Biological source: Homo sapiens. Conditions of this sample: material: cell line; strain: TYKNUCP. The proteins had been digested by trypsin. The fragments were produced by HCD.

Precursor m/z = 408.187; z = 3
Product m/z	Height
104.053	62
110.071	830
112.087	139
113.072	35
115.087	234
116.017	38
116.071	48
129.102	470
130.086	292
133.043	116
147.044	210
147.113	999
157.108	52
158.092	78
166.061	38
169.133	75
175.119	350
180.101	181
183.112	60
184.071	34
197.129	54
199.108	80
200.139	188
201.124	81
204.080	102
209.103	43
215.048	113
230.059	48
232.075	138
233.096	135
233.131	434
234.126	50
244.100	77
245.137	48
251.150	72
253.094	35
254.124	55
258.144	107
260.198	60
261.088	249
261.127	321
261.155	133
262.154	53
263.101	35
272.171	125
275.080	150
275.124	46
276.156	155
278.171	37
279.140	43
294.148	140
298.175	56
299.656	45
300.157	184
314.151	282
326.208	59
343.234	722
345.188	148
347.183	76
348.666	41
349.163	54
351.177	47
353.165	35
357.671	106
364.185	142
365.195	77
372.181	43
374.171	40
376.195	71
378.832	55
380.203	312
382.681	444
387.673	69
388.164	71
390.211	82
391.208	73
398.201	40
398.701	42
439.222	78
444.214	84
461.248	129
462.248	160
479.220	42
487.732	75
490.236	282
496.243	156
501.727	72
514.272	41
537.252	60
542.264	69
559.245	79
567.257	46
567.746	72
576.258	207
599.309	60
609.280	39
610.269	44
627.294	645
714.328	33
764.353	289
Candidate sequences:
1. AC(+57.02)NIHHNNSR (prob. 0.99)
Formula: C47H75N21O16S; Calculated mass: 1221.5421 Da; Share of listed intensity explained: 34%; Bonds covered: 8 of 9; Species: Homo sapiens; Observed mass: 1221.539 Da; Order not shown by the fragments: N8-S9
Fragment ions: y1 +R (175.119), y3 +NS (376.195), y4 +N (490.236), y5 +H (627.294), y5++ (314.151), y6 +H (764.353), y6++ (382.681), y7++ +I (439.222), y8++ +N (496.243), y9++ +C(+57.02) (576.258), b2 +AC(+57.02) (232.075), y1-H2O (157.108), y1-NH3 (158.092), y5-H2O (609.280), y5-NH3 (610.269), y6-NH3++ (374.171), y8-NH3++ (487.732), y9-H2O++ (567.257), y9-NH3++ (567.746), a2 (204.080), NIH internal (365.195), C(+57.02)NI internal (388.164), imm. H (110.071), imm. R-NH3 (112.087), imm. C(cam) (133.043)